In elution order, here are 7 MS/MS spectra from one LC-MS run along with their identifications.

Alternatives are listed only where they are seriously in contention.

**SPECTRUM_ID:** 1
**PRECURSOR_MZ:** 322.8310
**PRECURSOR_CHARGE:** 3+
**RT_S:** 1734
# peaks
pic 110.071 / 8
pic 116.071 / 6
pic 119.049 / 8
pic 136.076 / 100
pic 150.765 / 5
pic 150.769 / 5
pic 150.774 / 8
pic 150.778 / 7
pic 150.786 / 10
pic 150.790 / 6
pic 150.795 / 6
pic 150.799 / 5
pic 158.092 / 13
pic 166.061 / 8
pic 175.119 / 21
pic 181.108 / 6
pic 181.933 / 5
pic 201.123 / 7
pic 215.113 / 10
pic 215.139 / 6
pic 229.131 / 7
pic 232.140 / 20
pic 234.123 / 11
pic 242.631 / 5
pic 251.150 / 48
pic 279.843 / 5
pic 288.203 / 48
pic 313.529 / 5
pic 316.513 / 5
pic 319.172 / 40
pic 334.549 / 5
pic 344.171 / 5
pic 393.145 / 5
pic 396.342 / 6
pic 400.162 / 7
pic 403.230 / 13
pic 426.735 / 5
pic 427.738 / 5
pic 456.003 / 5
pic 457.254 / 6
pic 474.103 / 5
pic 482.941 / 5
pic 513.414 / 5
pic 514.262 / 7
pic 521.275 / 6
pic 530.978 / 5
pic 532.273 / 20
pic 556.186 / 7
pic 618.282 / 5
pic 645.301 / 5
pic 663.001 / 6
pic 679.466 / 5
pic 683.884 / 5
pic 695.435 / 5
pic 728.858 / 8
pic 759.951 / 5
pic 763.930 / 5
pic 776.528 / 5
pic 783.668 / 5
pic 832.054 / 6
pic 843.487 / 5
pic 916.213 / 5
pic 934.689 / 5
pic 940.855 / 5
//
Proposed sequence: LHAYYSGR (98%)
Peak annotations:
* 175.119 = y1
* 232.140 = y2
* 319.172 = y3
* 645.301 = y5
* 251.150 = b2
* 158.092 = y1-17
* 215.113 = y2-17
* 234.123 = b4-18^2
* 110.071 = imm. H
* 136.076 = imm. Y

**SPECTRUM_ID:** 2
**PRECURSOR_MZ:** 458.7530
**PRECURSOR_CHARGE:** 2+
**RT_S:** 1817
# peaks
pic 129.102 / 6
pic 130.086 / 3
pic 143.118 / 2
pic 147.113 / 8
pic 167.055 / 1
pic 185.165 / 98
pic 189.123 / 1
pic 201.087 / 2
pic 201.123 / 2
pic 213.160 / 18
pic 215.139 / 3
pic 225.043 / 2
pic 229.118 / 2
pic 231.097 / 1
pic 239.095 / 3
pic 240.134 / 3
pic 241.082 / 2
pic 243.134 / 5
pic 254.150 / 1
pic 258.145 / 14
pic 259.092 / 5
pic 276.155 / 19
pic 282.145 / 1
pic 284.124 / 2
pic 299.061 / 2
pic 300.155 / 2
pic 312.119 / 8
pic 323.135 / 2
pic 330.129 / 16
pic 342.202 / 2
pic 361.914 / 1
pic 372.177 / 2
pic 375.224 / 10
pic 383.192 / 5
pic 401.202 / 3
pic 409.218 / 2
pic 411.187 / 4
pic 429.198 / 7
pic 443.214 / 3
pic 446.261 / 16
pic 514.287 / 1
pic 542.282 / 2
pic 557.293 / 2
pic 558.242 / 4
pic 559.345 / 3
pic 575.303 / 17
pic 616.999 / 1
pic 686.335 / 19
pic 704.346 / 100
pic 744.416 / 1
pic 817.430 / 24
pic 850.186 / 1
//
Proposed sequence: VIEEAVEK (99%)
Peak annotations:
* 147.113 = y1
* 276.155 = y2
* 375.224 = y3
* 446.261 = y4
* 575.303 = y5
* 704.346 = y6
* 817.430 = y7
* 409.218 = y7^2
* 213.160 = b2
* 342.202 = b3
* 542.282 = b5
* 129.102 = y1-18
* 130.086 = y1-17
* 258.145 = y2-18
* 557.293 = y5-18
* 686.335 = y6-18
* 185.165 = a2
* 514.287 = a5
* 201.087 = internal EA
* 201.123 = internal VE-28
* 215.139 = internal IE-28
* 229.118 = internal VE
* 231.097 = internal EE-28
* 241.082 = internal EE-18
* 243.134 = internal IE
* 259.092 = internal EE
* 282.145 = internal EAV-18
* 300.155 = internal EAV
* 312.119 = internal EEA-18
* 330.129 = internal EEA
* 372.177 = internal IEE
* 429.198 = internal EEAV
* 443.214 = internal IEEA

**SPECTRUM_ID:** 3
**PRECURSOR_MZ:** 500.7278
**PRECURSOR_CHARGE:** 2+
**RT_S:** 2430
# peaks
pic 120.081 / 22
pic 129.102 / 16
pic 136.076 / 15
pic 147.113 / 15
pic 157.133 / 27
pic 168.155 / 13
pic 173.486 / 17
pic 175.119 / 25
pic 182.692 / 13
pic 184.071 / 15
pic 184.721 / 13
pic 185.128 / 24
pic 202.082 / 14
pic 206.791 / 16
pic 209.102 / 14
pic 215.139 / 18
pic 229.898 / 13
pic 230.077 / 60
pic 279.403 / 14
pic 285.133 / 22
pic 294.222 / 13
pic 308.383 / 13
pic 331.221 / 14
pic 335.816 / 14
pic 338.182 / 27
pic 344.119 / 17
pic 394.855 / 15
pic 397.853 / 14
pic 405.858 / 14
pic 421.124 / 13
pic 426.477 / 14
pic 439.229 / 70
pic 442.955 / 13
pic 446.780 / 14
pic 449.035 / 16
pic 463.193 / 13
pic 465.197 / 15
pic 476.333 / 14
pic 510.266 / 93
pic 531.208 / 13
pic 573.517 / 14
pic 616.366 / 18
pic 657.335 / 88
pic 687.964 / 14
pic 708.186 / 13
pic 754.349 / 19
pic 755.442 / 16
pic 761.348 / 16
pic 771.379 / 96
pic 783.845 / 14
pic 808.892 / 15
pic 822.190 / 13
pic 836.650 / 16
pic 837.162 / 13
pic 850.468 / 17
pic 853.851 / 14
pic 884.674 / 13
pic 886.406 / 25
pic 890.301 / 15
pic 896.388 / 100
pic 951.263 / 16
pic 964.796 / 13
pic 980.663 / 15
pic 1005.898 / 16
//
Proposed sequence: NDNFATYR (99%)
Peak annotations:
* 175.119 = y1
* 338.182 = y2
* 439.229 = y3
* 510.266 = y4
* 657.335 = y5
* 771.379 = y6
* 886.406 = y7
* 230.077 = b2
* 344.119 = b3
* 754.349 = y6-17
* 202.082 = a2
* 120.081 = imm. F
* 136.076 = imm. Y

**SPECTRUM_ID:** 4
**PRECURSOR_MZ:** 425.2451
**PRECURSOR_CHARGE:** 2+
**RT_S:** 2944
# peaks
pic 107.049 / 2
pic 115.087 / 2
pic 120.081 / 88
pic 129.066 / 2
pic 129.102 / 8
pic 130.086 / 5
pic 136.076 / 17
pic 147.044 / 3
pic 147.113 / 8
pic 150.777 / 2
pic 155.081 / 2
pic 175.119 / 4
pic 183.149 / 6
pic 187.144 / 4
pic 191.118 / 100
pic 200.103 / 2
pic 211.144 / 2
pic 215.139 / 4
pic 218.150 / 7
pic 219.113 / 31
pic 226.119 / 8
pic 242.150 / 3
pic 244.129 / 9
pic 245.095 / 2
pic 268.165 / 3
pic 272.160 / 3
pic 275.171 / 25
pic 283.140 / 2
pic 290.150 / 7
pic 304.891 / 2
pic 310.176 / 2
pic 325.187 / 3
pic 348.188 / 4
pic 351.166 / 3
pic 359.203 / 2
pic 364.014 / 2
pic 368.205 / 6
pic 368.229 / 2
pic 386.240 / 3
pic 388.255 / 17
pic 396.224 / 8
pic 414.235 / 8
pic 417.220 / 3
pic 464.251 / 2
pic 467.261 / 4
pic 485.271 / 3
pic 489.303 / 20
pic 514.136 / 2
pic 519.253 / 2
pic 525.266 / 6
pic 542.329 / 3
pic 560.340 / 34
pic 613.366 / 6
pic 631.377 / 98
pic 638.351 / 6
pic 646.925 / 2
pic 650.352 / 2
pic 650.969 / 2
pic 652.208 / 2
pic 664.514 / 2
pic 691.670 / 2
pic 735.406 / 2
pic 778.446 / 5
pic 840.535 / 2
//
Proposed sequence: AFAATLGAK (90%)
Peak annotations:
* 147.113 = y1
* 218.150 = y2
* 275.171 = y3
* 388.255 = y4
* 489.303 = y5
* 560.340 = y6
* 631.377 = y7
* 778.446 = y8
* 219.113 = b2
* 290.150 = b3
* 129.102 = y1-18
* 130.086 = y1-17
* 542.329 = y6-18
* 272.160 = y6-17^2
* 613.366 = y7-18
* 191.118 = a2
* 129.066 = internal GA
* 187.144 = internal TL-28
* 215.139 = internal TL
* 226.119 = internal AAT-18
* 242.150 = internal LGA
* 244.129 = internal AAT
* 120.081 = imm. F

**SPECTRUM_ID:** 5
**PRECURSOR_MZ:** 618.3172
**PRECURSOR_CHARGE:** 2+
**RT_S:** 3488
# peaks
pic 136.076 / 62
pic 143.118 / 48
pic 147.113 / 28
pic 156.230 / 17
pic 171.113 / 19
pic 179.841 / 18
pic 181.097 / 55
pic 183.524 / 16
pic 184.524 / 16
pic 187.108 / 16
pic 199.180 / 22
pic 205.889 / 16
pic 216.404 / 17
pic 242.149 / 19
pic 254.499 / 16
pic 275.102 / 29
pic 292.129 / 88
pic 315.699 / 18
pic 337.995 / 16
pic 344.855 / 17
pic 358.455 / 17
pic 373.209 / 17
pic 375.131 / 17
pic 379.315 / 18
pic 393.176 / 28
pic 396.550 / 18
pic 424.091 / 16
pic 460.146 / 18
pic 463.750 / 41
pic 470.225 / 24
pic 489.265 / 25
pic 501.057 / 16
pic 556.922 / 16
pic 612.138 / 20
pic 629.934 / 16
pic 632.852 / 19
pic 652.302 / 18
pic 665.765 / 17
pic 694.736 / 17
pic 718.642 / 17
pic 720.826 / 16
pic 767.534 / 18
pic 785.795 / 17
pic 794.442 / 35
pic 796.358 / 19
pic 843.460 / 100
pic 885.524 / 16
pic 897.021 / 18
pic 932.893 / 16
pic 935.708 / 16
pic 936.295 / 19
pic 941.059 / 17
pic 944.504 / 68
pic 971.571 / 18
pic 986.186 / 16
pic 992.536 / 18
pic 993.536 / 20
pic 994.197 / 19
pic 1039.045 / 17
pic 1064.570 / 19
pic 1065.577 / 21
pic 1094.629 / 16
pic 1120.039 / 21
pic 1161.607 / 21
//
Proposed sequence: YQTPSGLDINK (90%)
Peak annotations:
* 147.113 = y1
* 489.265 = y4
* 843.460 = y8
* 944.504 = y9
* 292.129 = b2
* 393.176 = b3
* 463.750 = y9-18^2
* 275.102 = b2-17
* 470.225 = internal PSGLD
* 136.076 = imm. Y

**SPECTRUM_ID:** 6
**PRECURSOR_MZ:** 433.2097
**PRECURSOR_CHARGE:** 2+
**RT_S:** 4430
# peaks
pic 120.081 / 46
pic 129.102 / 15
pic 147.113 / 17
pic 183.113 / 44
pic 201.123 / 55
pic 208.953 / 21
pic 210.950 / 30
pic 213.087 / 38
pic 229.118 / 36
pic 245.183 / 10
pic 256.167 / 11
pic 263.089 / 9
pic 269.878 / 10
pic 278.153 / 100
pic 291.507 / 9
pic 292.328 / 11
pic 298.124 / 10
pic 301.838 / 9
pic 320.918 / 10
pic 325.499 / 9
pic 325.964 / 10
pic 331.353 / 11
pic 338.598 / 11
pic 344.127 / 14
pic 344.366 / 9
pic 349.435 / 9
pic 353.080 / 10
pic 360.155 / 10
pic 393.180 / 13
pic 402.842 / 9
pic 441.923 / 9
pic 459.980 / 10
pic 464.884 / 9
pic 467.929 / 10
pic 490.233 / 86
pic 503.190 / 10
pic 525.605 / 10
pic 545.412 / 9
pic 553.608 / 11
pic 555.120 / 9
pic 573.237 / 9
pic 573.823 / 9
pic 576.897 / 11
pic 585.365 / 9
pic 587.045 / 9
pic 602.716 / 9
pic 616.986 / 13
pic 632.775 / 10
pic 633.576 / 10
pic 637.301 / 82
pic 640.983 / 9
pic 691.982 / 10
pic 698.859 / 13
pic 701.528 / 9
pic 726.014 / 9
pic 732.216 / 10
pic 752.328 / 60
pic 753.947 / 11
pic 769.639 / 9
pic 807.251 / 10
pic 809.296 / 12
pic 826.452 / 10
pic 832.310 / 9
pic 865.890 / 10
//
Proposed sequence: LDFPDMK (99%)
Peak annotations:
* 147.113 = y1
* 278.153 = y2
* 393.180 = y3
* 490.233 = y4
* 637.301 = y5
* 752.328 = y6
* 229.118 = b2
* 129.102 = y1-18
* 201.123 = a2
* 213.087 = internal PD
* 344.127 = internal PDM
* 360.155 = internal DFP
* 120.081 = imm. F

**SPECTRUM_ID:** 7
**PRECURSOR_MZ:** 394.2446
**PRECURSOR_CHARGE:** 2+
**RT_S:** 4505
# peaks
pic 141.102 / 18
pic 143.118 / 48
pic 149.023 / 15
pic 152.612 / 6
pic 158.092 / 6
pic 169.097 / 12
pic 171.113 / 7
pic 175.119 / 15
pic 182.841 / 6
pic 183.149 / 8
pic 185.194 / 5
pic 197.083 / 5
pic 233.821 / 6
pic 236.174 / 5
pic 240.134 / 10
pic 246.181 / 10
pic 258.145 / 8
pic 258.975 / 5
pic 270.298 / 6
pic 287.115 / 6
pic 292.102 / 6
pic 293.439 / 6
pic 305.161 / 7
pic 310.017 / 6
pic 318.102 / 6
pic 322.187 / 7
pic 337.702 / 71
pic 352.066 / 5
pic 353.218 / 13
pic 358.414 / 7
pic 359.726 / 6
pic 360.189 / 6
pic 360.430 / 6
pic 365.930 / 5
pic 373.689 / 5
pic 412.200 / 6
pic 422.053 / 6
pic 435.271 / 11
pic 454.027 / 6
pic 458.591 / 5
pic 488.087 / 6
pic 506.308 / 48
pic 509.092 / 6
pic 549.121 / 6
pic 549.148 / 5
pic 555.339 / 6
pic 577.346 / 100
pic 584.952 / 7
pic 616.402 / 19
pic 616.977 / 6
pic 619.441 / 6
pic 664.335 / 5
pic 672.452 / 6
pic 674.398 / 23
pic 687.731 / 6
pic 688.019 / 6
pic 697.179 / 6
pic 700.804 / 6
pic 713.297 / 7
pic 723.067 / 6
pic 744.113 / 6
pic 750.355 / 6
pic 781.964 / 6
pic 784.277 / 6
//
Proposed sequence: LPAALFR (99%)
Peak annotations:
* 175.119 = y1
* 322.187 = y2
* 435.271 = y3
* 506.308 = y4
* 577.346 = y5
* 674.398 = y6
* 337.702 = y6^2
* 353.218 = b4
* 158.092 = y1-17
* 305.161 = y2-17
* 183.149 = a2
* 141.102 = internal PA-28
* 169.097 = internal PA
* 240.134 = internal PAA

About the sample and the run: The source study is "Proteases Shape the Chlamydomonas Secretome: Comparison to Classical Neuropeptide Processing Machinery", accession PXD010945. The sample analysed here came from Chlamydomonas reinhardtii. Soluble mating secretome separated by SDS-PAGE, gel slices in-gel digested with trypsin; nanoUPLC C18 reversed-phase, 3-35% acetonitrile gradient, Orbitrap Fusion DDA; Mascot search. Conditions of this sample: material: soluble secretome of mating gametes; extract: SDS-PAGE gel slice, tryptic digest. Proteolysis was carried out with trypsin. Note that the instrument was Orbitrap Fusion.